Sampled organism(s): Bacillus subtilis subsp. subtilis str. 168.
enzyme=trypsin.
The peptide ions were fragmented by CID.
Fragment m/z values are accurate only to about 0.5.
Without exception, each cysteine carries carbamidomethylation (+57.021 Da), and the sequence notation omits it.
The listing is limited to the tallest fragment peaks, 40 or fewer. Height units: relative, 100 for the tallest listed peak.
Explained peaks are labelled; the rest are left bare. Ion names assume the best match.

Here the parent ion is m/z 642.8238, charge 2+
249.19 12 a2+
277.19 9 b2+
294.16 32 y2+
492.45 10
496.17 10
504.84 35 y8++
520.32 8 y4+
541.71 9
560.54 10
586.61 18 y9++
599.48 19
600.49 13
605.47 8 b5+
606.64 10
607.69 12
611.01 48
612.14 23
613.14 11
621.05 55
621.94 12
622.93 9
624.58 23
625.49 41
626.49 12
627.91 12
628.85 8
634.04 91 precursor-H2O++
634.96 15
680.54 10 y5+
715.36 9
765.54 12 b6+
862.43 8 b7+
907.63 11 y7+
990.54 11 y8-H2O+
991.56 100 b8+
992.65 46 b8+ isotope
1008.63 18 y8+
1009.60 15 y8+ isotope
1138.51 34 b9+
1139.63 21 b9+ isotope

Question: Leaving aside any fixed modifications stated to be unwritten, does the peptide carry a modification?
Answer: No, nothing to report.

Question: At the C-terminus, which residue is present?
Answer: K, that is, lysine.

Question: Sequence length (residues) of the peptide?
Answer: Length: 10 residues.

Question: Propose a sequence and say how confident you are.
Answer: {"LYTARCPEFK": "very high, 99%"}

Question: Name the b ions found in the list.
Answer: b2, b5, b6, b7, b8 and b9.

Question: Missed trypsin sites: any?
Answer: The count is 1, after R5.